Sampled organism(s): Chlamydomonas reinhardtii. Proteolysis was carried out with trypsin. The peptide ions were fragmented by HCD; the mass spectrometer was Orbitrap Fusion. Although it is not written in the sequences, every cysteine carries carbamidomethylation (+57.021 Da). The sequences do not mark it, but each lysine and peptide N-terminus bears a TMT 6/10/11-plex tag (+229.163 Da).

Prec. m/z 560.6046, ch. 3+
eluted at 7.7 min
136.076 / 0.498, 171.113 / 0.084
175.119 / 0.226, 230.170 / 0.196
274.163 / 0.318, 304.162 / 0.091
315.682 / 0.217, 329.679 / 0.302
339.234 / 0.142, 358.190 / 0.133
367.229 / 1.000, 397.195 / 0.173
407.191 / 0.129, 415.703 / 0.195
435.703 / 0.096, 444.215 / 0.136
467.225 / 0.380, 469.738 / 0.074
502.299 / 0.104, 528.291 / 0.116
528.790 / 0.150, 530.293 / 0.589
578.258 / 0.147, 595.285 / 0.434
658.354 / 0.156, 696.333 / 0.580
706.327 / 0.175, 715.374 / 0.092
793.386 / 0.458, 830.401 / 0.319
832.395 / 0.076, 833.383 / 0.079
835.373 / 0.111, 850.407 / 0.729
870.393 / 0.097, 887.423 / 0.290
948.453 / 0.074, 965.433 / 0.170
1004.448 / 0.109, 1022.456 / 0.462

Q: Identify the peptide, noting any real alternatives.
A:
1. HYQGDGPTQYER - 99%

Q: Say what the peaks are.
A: 136.076 Imm-Y, 175.119 y1, 230.170 whole tag, 304.162 y2, 329.679 b3(2+), 339.234 a1, 358.190 b4(2+), 367.229 b1, 397.195 y6(2+), 407.191 b5-NH3(2+), 415.703 b5(2+), 435.703 b6-NH3(2+), 444.215 b6(2+), 467.225 y3, 502.299 a2, 530.293 b2, 578.258 y4-NH3, 595.285 y4, 658.354 b3, 696.333 y5, 715.374 b4, 793.386 y6, 830.401 b5, 832.395 y7-H2O, 833.383 y7-NH3, 850.407 y7, 870.393 b6-NH3, 887.423 b6, 965.433 y8, 1004.448 y9-H2O, 1022.456 y9

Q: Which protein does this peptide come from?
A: C2 domain-containing protein (CHLRE_03g170200v5, A0A2K3DX09), residues 359 to 370.

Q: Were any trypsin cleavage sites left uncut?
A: No missed cleavages.